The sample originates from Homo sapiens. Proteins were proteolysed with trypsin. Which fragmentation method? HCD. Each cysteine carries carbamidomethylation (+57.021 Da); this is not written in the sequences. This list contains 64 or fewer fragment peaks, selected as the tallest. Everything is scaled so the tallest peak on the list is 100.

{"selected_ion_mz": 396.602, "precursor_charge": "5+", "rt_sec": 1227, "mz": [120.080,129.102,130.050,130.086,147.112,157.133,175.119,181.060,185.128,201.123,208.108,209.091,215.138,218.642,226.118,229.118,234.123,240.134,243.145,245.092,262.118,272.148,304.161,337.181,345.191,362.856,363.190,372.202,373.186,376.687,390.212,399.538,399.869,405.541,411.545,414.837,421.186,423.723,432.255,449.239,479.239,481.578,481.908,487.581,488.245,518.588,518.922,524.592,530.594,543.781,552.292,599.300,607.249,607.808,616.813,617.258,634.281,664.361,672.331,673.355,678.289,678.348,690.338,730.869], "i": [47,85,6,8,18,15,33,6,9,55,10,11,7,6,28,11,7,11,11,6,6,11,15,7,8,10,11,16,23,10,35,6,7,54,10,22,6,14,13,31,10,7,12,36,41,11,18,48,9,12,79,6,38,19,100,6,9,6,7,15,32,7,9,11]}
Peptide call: KNFEDLEKEREEKER
Estimated confidence: 99%
Modified residues: none; Calculated monoisotopic mass: 1977.9756 Da; Intensity explained: 58%; Cleavages seen: 12 of 14; Protein: Nexilin (NEXN, Q0ZGT2); Residues: 187-201; Species: Homo sapiens
What each peak is: 616.813 = y9^2+; 552.292 = y8^2+; 201.123 = internal DL-CO; 120.080 = imm F; 488.245 = y7^2+; 487.581 = y11^3+; 390.212 = b3; 175.119 = y1; 449.239 = y10^3+; 226.118 = b2-NH3; 373.186 = b3-NH3; 607.808 = y9-H2O^2+; 372.202 = b3-H2O; 673.355 = y10^2+; 304.161 = y2; 423.723 = y6^2+; 432.255 = y3; 543.781 = y8-NH3^2+; 243.145 = b2; 272.148 = y4-H2O^2+; 730.869 = y11^2+; 229.118 = internal DL; 411.545 = y9^3+; 479.239 = y7-H2O^2+; 530.594 = y12^3+; 634.281 = b5; 690.338 = y5; 234.123 = internal NF-CO; 672.331 = y5-H2O; 617.258 = b5-NH3; 262.118 = internal NF